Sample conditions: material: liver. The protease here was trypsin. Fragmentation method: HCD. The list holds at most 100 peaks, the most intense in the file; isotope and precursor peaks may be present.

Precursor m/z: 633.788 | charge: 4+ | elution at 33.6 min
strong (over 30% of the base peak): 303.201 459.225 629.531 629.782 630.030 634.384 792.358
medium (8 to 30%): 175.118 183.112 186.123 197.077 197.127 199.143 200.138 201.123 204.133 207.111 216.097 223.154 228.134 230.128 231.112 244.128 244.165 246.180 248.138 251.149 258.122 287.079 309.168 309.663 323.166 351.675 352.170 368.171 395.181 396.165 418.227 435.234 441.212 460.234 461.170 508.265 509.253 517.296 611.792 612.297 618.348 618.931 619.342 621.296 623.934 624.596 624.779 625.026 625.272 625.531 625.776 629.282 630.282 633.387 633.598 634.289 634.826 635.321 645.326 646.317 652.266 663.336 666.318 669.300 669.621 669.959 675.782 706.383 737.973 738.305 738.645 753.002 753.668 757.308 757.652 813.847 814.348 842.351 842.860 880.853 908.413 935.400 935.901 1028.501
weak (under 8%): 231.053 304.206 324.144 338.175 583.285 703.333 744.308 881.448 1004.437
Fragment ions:
- p-NH3++++, 629.531
- p-NH3++++ isotope, 629.782
- y3, 303.201
- p-NH3++++ 2nd isotope, 630.030
- b3-NH3, 396.165
- y6, 618.348
- y16++ isotope, 842.860
- y11++, 611.792
- p-H2O++++, 629.282
- p-NH3++++ 3rd isotope, 630.282
- y11++ isotope, 612.297
- b4-NH3, 509.253
- y16++, 842.351
- y15++ isotope, 814.348
- y17++ isotope, 935.901
- b3-H2O, 395.181
- y17++, 935.400
- y18+++, 669.621
- b15-NH3++, 880.853
- y20+++, 753.002
- b2-H2O, 258.122
- y15++, 813.847
- y4, 418.227
- a2, 248.138
- y17+++, 623.934
- y5, 517.296
- y18+++ isotope, 669.959
- y12++, 669.300
- b5-H2O, 645.326
- b4-H2O, 508.265
- y2, 246.180
- y10, 1028.501
- b5-H2O++, 323.166
- b5, 663.336
- y3 isotope, 304.206
- b12-NH3++, 744.308
Rank 1: QFHLHWGSSDDH(+57.02)GSEHTVDGVK (confidence 0.30); QFHLHWGSSDDHGSE(+57.02)HTVDGVK (confidence 0.20); QFHLHWGSSDDHGSEH(+57.02)TVDGVK (confidence 0.20)